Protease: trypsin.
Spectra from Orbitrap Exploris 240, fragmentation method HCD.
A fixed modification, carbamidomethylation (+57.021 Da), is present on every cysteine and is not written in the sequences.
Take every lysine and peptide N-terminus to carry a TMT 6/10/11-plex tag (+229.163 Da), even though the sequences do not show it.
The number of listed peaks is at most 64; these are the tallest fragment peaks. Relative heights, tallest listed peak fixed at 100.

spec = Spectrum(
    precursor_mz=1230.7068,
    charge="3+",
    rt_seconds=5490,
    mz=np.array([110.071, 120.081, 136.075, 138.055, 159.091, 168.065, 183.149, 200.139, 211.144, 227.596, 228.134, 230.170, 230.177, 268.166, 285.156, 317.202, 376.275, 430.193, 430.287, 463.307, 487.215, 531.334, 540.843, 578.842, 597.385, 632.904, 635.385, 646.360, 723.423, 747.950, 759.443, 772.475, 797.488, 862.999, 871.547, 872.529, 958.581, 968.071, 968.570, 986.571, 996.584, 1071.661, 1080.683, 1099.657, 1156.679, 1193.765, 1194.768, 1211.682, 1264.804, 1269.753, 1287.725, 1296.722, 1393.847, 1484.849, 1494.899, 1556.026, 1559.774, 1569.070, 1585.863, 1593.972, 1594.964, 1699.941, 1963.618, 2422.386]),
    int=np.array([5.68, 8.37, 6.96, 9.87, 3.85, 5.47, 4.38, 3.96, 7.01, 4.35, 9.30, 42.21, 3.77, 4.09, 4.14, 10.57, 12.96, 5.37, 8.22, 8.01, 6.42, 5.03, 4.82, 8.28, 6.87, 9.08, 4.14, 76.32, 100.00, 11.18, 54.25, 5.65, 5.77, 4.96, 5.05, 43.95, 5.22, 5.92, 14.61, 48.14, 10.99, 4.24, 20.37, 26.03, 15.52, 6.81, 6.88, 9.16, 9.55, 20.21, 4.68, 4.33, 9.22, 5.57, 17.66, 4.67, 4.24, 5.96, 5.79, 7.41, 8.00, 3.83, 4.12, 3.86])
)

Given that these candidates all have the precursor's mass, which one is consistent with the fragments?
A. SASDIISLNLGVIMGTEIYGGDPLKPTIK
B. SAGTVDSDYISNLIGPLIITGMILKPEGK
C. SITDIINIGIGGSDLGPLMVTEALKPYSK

Choice C (SITDIINIGIGGSDLGPLMVTEALKPYSK).

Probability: 0.99
Interpreted peaks: {"723.423": "y4", "646.360": "b4", "759.443": "b5", "986.571": "b7", "872.529": "b6", "230.170": "cleaved tag", "1099.657": "b8", "1080.683": "y5", "1269.753": "b10", "1494.899": "y9", "1156.679": "b9", "968.570": "b7-H2O", "376.275": "y1", "747.950": "y9 2+", "996.584": "y14 2+", "317.202": "b1", "1264.804": "y7", "228.134": "internal IN", "1393.847": "y8", "632.904": "y7 2+", "430.287": "b2", "463.307": "y2", "1594.964": "y10 13C", "1593.972": "y10", "211.144": "internal PL", "136.075": "immonium Y", "1194.768": "y6 13C", "597.385": "y6 2+", "1193.765": "y6", "968.071": "y13 2+", "1585.863": "b14", "797.488": "y10 2+", "958.581": "a7", "531.334": "b3", "862.999": "y11 2+", "540.843": "y5 2+", "1287.725": "y21-NH3 2+", "183.149": "internal PL-CO", "1071.661": "a8", "285.156": "internal NIG", "268.166": "internal LGP", "200.139": "internal IN-CO"}